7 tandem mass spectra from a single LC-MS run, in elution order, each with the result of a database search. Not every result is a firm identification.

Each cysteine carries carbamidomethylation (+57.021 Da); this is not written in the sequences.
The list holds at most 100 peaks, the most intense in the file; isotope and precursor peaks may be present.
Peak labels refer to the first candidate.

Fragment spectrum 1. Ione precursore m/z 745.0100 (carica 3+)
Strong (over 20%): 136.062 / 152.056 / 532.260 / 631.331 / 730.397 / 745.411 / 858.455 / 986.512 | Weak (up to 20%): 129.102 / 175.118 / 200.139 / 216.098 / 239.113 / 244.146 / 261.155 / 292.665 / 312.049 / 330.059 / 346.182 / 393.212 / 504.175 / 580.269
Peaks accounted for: 175.118 y_1 +R, 346.182 y_3 +GN, 532.260 y_4 +W, 631.331 y_5 +V, 730.397 y_6 +V, 858.455 y_7 +Q, 986.512 y_8 +Q, 216.098 int TN
Top candidate: HKS[+79.9663]DNETNLQQQVVWGNR, tentative; alternatively HKSDNET[+79.9663]NLQQQVVWGNR, doubtful
Positional isomers that this scan does not fully resolve.
Source protein: C-myc promoter-binding protein (DENND4A, Q7Z401)

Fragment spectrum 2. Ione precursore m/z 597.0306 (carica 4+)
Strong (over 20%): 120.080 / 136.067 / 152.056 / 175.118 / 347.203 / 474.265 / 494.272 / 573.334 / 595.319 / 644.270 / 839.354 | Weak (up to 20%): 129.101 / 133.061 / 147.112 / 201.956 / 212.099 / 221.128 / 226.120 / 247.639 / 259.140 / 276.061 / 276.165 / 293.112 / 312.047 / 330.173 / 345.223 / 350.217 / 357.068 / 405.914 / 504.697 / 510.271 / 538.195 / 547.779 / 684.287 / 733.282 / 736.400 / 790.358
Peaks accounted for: 175.118 y_1 +R, 276.165 y_2 +T, 347.203 y_3 +A, 595.319 y_5 +TF, 350.217 b_3 +LVH, 494.272 b_5 +SG, 247.639 b_5++, 839.354 b_16++, 259.140 y_2-NH3, 330.173 y_3-NH3, 644.270 b_12-H2O++, 120.080 F immonium
Top candidate: LVHSGSGCRS[+79.9663]PSLGSDLTFATR, tentative; alternatively LVHSGSGCRSPS[+79.9663]LGSDLTFATR, doubtful; alternatively LVHSGS[+79.9663]GCRSPSLGSDLTFATR, doubtful; alternatively LVHS[+79.9663]GSGCRSPSLGSDLTFATR, doubtful
Positional isomers that this scan does not fully resolve.

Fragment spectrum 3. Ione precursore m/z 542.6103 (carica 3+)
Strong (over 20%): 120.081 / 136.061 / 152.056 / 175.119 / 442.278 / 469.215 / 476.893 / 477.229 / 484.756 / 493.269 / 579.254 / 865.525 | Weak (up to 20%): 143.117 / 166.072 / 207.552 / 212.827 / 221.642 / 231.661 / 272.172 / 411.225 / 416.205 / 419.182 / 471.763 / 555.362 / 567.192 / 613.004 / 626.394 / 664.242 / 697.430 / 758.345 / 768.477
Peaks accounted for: 175.119 y_1 +R, 442.278 y_4 +PLG, 221.642 y_4++, 555.362 y_5 +L, 626.394 y_6 +A, 697.430 y_7 +A, 768.477 y_8 +A, 865.525 y_9 +P, 567.192 b_4, 664.242 b_5 +P, 469.215 b_4-H3PO4, 416.205 b_8-H3PO4++
Top candidate: RNS[+79.9663]EPPPAAALPLGR, confident
Monoisotopic mass: 1624.8087 Da
Explained intensity: 41%
Source protein: Innate immunity activator protein (INAVA, Q3KP66)

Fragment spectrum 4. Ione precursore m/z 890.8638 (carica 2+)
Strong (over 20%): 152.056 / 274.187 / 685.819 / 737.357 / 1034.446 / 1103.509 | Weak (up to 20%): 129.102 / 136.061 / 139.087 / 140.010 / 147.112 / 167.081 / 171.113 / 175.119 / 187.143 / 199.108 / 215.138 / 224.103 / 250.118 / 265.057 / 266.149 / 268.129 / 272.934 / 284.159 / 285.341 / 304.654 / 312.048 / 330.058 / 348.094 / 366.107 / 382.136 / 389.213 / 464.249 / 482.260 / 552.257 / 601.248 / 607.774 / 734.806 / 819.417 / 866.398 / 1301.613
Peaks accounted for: 175.119 y_1 +R, 274.187 y_2 +V, 389.213 y_3 +D, 737.357 y_6 +GYQ, 866.398 y_7 +E, 601.248 y_10++ +PS[+79.9663]A, 215.138 b_2 +TL, 382.136 b_3 +S[+79.9663], 1103.509 y_10-H3PO4, 552.257 y_10-H3PO4++, 1301.613 y_12-H3PO4, 734.806 y_13-H3PO4++, 284.159 b_3-H3PO4, 482.260 b_5-H3PO4, 187.143 a_2, 171.113 int PT-CO, 199.108 int PT, 265.057 int S[+79.9663]P, 348.094 int S[+79.9663]PT-H2O, 366.107 int S[+79.9663]PT
Top candidate: TLS[+79.9663]PTPS[+79.9663]AEGYQDVR, confident
Monoisotopic mass: 1779.7118 Da
Explained intensity: 62%
Source protein: Actin-binding LIM protein 1 (ABLIM1, O14639)

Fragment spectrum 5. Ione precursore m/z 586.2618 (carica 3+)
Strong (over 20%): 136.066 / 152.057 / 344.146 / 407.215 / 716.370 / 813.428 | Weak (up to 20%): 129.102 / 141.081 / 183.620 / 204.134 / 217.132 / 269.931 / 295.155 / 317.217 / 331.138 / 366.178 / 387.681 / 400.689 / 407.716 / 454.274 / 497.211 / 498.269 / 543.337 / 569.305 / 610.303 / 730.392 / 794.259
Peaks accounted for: 204.134 y_2 +GK, 317.217 y_3 +L, 454.274 y_4 +H, 569.305 y_5 +D, 716.370 y_6 +F, 813.428 y_7 +P, 407.215 y_7++, 129.102 y_1-H2O, 366.178 int DHL, 497.211 int PFDH, 407.716 y_7++ isotope
Top candidate: IPAS[+79.9663]QTS[+79.9663]VPFDHLGK, tentative; alternatively IPAS[+79.9663]QT[+79.9663]SVPFDHLGK, doubtful; alternatively IPASQT[+79.9663]S[+79.9663]VPFDHLGK, doubtful
Positional isomers that this scan does not fully resolve.
Source protein: Casein kinase I isoform epsilon (CSNK1E, P49674)

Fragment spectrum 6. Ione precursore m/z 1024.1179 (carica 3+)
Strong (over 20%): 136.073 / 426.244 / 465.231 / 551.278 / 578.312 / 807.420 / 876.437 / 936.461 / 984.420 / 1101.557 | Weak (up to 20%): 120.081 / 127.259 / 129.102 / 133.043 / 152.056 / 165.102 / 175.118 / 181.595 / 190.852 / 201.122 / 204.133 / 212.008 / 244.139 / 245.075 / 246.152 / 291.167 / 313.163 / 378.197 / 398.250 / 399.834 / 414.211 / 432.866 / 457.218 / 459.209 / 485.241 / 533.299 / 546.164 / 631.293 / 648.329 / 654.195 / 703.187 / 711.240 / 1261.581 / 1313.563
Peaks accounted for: 204.133 y_2 +GK, 291.167 y_3 +S, 378.197 y_4 +S, 465.231 y_5 +S, 578.312 y_6 +L, 807.420 y_8 +TQ, 936.461 y_9 +E, 244.139 b_2 +RS, 984.420 b_8, 1313.563 b_11 +TLD, 129.102 y_1-H2O, 313.163 b_3-H3PO4, 426.244 b_4-H3PO4, 201.122 int LS, 245.075 int DE, 459.209 int ETLD, 120.081 F immonium, 136.073 Y immonium
Top candidate: RSS[+79.9663]LPSFETLDYGDEEDIETQLSSSGK, leaning; alternatively RS[+79.9663]SLPSFETLDYGDEEDIETQLSSSGK, doubtful
Positional isomers that this scan does not fully resolve.
Source protein: Centrosomal protein of 89 kDa (CEP89, Q96ST8)

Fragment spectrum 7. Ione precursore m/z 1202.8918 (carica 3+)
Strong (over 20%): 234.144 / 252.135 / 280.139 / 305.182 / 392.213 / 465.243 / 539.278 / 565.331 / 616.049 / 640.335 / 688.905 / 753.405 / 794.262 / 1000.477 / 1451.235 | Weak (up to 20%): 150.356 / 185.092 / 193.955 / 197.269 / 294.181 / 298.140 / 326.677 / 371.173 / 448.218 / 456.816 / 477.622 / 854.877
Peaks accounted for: 234.144 y_2 +SK, 305.182 y_3 +A, 392.213 y_4 +S, 539.278 y_5 +F, 640.335 y_6 +T, 753.405 y_7 +L, 1000.477 y_9 +SC, 448.218 y_8-H2O++, 565.331 b_6-H3PO4, 298.140 int PAE, 371.173 int PCI
Top candidate: LS[+79.9663]PLTAPCIVVSPSTTASPAEGTSSDSCLTFSASK, doubtful; alternatively LSPLTAPCIVVS[+79.9663]PSTTASPAEGTSSDSCLTFSASK, doubtful; alternatively LSPLTAPCIVVSPSTTAS[+79.9663]PAEGTSSDSCLTFSASK, doubtful; alternatively LSPLTAPCIVVSPSTTASPAEGTS[+79.9663]SDSCLTFSASK, doubtful
Positional isomers that this scan does not fully resolve.

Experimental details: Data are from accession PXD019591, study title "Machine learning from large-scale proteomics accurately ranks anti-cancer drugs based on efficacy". The biological source of the sample is Homo sapiens. Conditions of this sample: material: cancer cell line. Cleaved with trypsin. Measurements were performed with Q Exactive Plus as the instrument.